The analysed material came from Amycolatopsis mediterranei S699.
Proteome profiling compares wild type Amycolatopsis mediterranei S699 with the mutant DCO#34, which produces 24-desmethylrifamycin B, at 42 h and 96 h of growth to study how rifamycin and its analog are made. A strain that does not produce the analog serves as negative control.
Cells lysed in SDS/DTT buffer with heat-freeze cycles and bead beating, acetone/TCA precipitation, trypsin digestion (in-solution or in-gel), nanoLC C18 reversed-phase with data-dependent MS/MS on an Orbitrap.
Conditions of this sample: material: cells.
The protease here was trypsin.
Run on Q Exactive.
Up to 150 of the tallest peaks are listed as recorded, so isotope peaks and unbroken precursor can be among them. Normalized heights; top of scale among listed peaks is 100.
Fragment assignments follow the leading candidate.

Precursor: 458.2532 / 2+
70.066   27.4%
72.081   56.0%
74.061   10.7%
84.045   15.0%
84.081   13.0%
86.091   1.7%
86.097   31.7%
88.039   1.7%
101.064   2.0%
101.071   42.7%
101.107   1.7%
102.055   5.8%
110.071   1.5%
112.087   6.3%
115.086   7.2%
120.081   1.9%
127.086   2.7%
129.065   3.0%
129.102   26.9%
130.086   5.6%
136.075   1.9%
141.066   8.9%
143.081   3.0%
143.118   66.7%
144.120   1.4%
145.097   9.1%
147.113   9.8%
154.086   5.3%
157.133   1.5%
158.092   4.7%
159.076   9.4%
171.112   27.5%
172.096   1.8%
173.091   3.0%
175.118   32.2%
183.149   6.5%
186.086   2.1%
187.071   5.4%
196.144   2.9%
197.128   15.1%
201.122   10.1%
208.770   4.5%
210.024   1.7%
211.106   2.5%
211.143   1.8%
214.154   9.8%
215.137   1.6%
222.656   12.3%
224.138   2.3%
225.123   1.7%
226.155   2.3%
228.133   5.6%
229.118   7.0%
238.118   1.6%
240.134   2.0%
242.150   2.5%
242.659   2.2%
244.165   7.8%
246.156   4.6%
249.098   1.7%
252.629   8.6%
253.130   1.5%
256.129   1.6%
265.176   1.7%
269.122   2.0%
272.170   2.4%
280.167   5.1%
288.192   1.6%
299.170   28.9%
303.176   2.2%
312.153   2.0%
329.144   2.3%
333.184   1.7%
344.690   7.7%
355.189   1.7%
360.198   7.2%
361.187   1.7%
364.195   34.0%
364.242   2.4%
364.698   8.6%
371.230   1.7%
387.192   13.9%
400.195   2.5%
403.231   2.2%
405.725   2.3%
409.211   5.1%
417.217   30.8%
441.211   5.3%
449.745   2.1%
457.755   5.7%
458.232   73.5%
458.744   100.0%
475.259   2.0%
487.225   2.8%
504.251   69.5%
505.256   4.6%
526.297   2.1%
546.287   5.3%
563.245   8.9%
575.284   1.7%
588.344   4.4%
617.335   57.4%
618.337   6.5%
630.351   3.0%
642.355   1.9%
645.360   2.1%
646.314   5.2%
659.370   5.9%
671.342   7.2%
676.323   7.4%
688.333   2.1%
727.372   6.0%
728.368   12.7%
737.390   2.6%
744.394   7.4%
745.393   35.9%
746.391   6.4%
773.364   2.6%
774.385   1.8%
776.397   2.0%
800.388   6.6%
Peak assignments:
175.12 y1 +R
303.18 y2 +Q
360.20 y3 +G
417.22 y4 +G
504.25 y5 +S
252.63 y5^2
617.34 y6 +L
745.39 y7 +Q
171.11 b2 +AV
299.17 b3 +Q
158.09 y1-NH3
400.20 y4-NH3
487.23 y5-NH3
728.37 y7-NH3
364.20 y7-H2O^2
143.12 a2
186.09 GQ internal
201.12 LS internal
214.15 QL-CO internal
228.13 VQ internal
242.15 QL internal
72.08 Imm-V
84.05 Imm-Q-NH3
86.10 Imm-L/I
101.07 Imm-Q
112.09 Imm-R-NH3
144.12 a2+i
253.13 y5^2+i
364.70 y7-H2O^2+i
505.26 y5+i
618.34 y6+i
746.39 y7+i
Best match: AVQLSGGQR [almost certain]
Mods: none | Theoretical neutral mass: 914.4934 Da | Precursor error: -1.7 ppm | Explained intensity: 52% | Backbone bonds with an ion: 7 of 8 | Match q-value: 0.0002 | Source protein: Multidrug ABC transporter ATPase (RAM_27560, A0A9R0UAI6) | Precursor neutral mass: 914.492 Da | Residues whose order the peaks leave open: A1-V2